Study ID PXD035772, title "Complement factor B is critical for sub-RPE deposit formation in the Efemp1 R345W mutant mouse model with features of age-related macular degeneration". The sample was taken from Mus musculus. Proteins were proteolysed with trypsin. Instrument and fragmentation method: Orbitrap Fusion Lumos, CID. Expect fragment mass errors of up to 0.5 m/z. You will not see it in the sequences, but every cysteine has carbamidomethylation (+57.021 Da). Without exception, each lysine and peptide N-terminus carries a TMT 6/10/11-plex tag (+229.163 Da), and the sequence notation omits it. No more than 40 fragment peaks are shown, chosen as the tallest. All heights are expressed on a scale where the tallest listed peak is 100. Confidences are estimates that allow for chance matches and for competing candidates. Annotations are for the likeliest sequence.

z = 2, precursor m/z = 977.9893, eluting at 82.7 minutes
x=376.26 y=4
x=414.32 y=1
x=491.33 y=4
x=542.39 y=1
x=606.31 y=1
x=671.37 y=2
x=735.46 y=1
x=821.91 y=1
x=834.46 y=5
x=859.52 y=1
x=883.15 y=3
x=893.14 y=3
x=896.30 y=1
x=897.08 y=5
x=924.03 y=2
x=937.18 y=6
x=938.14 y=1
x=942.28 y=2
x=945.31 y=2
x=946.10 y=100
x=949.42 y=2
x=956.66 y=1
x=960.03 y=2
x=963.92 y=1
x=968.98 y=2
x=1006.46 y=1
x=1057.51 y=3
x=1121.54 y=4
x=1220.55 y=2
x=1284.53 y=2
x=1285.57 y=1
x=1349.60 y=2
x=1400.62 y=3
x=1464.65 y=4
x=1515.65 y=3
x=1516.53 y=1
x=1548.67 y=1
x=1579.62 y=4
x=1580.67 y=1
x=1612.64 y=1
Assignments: 376.26 -> y1 +K, 491.33 -> y2 +D, 606.31 -> y3 +N(+0.98), 834.46 -> y5 +VE, 671.37 -> b4, 1006.46 -> b7 +STM(+15.99), 1121.54 -> b8 +D, 1220.55 -> b9 +V, 1349.60 -> b10 +E, 1464.65 -> b11 +N(+0.98), 1579.62 -> b12 +D, 1580.67 -> b12 isotope
Candidate: LAQESTM(+15.99)DVEN(+0.98)DK - 0.99
Matched intensity: 19%
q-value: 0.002
From protein: Myosin-1 (Myh1, Q5SX40)
Organism: Mus musculus
Neutral mass: 1953.964 Da
Order taken from the database: L1-E4, S5-M7